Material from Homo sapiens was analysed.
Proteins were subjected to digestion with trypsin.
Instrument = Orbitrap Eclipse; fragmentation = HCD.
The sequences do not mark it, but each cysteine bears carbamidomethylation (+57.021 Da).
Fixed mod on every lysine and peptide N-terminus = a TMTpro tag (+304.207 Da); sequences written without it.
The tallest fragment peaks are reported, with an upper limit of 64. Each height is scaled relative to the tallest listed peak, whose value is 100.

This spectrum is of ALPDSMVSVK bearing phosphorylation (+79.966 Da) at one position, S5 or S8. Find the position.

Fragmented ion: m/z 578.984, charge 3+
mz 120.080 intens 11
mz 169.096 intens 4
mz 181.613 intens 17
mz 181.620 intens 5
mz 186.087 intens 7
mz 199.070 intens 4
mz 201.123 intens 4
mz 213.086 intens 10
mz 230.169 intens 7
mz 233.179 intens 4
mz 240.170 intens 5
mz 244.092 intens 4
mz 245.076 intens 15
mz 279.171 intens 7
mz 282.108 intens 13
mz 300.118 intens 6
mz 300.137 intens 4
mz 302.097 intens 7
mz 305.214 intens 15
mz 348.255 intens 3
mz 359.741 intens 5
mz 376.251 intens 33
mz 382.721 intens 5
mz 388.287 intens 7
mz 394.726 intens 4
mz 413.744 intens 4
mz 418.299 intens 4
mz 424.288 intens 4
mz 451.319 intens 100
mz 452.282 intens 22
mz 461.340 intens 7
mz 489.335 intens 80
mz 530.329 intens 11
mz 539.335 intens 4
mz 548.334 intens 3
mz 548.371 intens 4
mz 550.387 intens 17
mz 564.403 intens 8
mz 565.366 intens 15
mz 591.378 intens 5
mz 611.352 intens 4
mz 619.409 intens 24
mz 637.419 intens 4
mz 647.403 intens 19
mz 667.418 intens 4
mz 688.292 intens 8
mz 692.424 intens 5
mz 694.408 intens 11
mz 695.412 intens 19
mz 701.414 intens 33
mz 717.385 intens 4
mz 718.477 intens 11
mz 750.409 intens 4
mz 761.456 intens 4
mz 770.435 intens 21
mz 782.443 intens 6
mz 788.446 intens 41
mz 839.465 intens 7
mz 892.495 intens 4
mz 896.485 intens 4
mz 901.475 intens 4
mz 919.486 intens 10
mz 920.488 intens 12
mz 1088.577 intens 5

Modification site S8, peptide ALPDSMVS[+79.9663]VK. On the basis of y(3) at 717.385, b(5) at 788.446 and b(6) at 919.486, the site that fits is S8, not S5.

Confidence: 99%
Peak annotations: 213.086 (int(PD)); 282.108 (int(PDS-H2O)); 300.118 (int(PDS)); 305.214 (tag ion); 348.255 (a(1)); 359.741 (y(4)-H3PO4(2+)); 376.251 (b(1)); 451.319 (y(1)); 461.340 (a(2)); 489.335 (b(2)); 550.387 (y(2)); 619.409 (y(3)-H3PO4); 701.414 (b(4)); 717.385 (y(3)); 718.477 (y(4)-H3PO4); 770.435 (b(5)-H2O); 788.446 (b(5)); 901.475 (b(6)-H2O); 919.486 (b(6))